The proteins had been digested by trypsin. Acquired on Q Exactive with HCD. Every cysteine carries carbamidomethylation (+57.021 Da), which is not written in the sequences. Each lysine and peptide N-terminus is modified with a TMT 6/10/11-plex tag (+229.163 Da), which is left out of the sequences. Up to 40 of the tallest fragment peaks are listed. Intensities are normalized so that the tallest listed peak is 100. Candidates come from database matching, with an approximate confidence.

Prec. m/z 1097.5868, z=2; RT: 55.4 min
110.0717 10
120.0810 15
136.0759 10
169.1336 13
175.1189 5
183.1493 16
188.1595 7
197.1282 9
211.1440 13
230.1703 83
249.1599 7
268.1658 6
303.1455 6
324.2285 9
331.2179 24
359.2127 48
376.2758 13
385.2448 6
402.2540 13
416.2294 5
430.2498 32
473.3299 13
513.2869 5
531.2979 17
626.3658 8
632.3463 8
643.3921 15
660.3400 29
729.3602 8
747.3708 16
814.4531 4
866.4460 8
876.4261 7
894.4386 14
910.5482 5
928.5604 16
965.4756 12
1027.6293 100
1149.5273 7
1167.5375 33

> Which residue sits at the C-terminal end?
Valine (V).

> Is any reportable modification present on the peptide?
No reportable modification.

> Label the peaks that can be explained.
{"385.2448": "y4", "1027.6293": "y9", "359.2127": "b1", "430.2498": "b2", "531.2979": "b3", "660.3400": "b4", "747.3708": "b5", "894.4386": "b6", "965.4756": "b7", "1167.5375": "b9", "513.2869": "b3-H2O", "729.3602": "b5-H2O", "876.4261": "b6-H2O", "1149.5273": "b9-H2O", "331.2179": "a1", "402.2540": "a2", "632.3463": "a4", "866.4460": "a6", "169.1336": "PV-CO internal", "183.1493": "PI-CO internal", "197.1282": "PV internal", "211.1440": "PI internal", "268.1658": "PVA internal", "324.2285": "PIL internal", "643.3921": "PILYR internal", "120.0810": "Imm-F", "136.0759": "Imm-Y", "230.1703": "whole tag"}

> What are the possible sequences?
EATESFASDPILYRPVAV 99%

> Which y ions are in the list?
y4 and y9.

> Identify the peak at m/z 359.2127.
Peak at m/z 359.2127, assigned b1: the first residue (E), charge 1+.

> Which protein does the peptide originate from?
Pyruvate kinase PKM (Pkm, P52480), residues 93 to 110.